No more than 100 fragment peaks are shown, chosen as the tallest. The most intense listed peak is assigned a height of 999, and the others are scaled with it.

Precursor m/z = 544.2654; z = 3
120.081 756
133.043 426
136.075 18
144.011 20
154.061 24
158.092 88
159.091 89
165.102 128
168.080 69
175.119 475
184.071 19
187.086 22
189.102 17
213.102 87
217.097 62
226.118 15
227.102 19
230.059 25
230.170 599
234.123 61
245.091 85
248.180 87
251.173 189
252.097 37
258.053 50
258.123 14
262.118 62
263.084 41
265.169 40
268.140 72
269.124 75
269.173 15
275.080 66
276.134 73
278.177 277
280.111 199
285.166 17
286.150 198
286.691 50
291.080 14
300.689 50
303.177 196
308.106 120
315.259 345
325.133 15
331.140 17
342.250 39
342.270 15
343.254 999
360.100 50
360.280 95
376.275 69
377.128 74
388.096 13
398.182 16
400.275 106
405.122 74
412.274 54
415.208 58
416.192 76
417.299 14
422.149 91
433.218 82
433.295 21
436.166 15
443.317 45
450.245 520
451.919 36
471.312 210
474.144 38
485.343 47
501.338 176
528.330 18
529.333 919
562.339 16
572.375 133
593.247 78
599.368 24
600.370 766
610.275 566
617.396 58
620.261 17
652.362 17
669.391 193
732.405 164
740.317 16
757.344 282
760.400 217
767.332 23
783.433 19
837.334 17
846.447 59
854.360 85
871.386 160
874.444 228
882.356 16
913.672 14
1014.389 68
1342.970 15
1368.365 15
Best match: [TMT6plex]-LWAC[Carbamidomethyl]NFC[Carbamidomethyl]FQR, almost certain
Mods: a TMT 6/10/11-plex tag on the N-terminus, carbamidomethylation on C4 and carbamidomethylation on C7
Precursor error: -0.2 ppm
Bond coverage: 9 of 9
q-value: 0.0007
From protein: Protein transport protein Sec23B (SEC23B, Q15437)
Precursor neutral mass: 1629.774 Da
Fragment ions: b1 343.254 | b2 529.333 | b3 600.370 | imm(F) 120.081 | whole tag 230.170 | y4 610.275 | y3 450.245 | y1 175.119 | imm(C(cam)) 133.043 | a1 315.259 | y5 757.344 | b5 874.444 | b4 760.400 | int. FC[Carbamidomethyl]-CO 280.111 | y2-NH3 286.150 | y2 303.177 | a2 501.338 | a4 732.405 | y6 871.386 | a3 572.375 | int. FC[Carbamidomethyl] 308.106 | int. C[Carbamidomethyl]NF 422.149 | imm(W) 159.091 | y1-NH3 158.092 | y6-NH3 854.360 | y3-NH3 433.218 | y4-NH3 593.247 | int. FQ 276.134 | y7-NH3 1014.389 | int. C[Carbamidomethyl]N 275.080 | int. NF 262.118 | int. NF-CO 234.123 | a5 846.447 | y2-H2O 285.166 | y5-NH3 740.317 | int. C[Carbamidomethyl]FQ 436.166 | int. WA 258.123

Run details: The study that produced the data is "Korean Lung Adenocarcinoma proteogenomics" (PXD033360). This sample is of Homo sapiens origin. Sample conditions: material: lung tissue; clinical group: never-smoker lung adenocarcinoma without EGFR or ALK alteration; extract: tryptic peptides, high-pH reversed-phase fraction, global proteome; fraction: 2. The sample was digested using trypsin. Which instrument and fragmentation? Q Exactive and HCD.